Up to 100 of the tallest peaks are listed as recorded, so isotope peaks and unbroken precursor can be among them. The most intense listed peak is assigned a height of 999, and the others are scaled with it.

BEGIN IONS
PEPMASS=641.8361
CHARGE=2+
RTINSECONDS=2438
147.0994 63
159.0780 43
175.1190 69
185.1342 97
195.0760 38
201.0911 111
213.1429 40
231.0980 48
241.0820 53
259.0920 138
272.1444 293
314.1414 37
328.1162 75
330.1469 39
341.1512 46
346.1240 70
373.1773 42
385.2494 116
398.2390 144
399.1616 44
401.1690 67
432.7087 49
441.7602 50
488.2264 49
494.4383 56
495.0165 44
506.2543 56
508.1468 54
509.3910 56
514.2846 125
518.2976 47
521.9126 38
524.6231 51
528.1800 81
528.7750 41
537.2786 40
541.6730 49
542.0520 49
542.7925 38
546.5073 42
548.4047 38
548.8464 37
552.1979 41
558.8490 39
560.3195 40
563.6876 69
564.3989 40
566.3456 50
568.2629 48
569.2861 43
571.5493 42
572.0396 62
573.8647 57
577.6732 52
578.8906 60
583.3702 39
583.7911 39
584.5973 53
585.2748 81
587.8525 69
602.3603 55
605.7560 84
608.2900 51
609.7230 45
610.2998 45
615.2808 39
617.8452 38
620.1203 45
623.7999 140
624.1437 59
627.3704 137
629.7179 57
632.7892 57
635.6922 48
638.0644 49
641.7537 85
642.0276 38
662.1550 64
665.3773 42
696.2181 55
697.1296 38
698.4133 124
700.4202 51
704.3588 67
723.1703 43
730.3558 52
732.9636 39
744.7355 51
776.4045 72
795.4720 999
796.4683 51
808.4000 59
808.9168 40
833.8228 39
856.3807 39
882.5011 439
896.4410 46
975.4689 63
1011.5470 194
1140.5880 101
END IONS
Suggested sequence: AAEESPALELPR
Estimated confidence: 0.99
Calculated monoisotopic mass: 1281.6565 Da
Share of listed intensity explained: 33%
Organism: Toxoplasma gondii
Annotation: 795.4720 -> y7; 882.5011 -> y8; 1011.5470 -> y9; 398.2390 -> y7^2+; 698.4133 -> y6; 385.2494 -> y3; 1140.5880 -> y10; 328.1162 -> internal EES-H2O; 346.1240 -> internal EES; 175.1190 -> y1; 401.1690 -> b4; 796.4683 -> y7 iso1; 441.7602 -> y8^2+

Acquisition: The specimen is from Toxoplasma gondii ME49. Proximity-labelling proteomics in Toxoplasma gondii to map protein neighbourhoods of the inner conoid. CF5-TurboID samples were compared with cytosolic TurboID controls, and N- and C-terminal ICAT TurboID fusions were compared with matching controls, with two to three biological replicates each. Conditions of this sample: extract: streptavidin enrichment of biotinylated proteins, in-gel tryptic digest. The digesting enzyme was trypsin.